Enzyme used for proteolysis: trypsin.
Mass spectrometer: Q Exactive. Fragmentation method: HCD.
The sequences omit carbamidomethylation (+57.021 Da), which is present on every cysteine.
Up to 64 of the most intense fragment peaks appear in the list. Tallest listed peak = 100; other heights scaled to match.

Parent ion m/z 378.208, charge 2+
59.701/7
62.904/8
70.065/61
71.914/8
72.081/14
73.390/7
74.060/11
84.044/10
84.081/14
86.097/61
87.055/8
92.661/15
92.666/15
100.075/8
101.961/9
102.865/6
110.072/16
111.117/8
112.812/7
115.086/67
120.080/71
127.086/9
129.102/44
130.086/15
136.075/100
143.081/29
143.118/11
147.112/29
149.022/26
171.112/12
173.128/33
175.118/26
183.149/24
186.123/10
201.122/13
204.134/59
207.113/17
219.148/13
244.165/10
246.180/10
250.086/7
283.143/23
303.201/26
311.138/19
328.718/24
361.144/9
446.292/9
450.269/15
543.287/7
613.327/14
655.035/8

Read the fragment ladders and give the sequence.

Precursor record: m/z 378.208 | charge 2+ | neutral mass 754.401 Da.

y-ion ladder, read starting at the C-terminus, from H2O plus a proton (19.018):
y1 147.112: +128.094 = K
y2 204.134: +57.022 = G
y3 303.201: +99.067 = V
y4 450.269: +147.068 = F
y5 613.327: +163.058 = Y
Step from the last y ion to MH+: 142.08 = possibly A + A

These steps get as far as [gap 142.08]YFVGK, leaving the gaps open.

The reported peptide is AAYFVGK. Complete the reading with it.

Gap 142.08 -> AA (142.074)
The whole peptide comes to 754.401 Da, against 754.401 measured.

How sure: very strong
Assignments: 72.081 (imm V); 84.081 (imm K-NH3); 115.086 (a2); 120.080 (imm F); 129.102 (y1-H2O); 130.086 (y1-NH3); 136.075 (imm Y); 143.081 (b2); 147.112 (y1); 186.123 (y2-H2O); 204.134 (y2); 283.143 (int. YF-CO); 303.201 (y3); 311.138 (int. YF); 450.269 (y4); 613.327 (y5)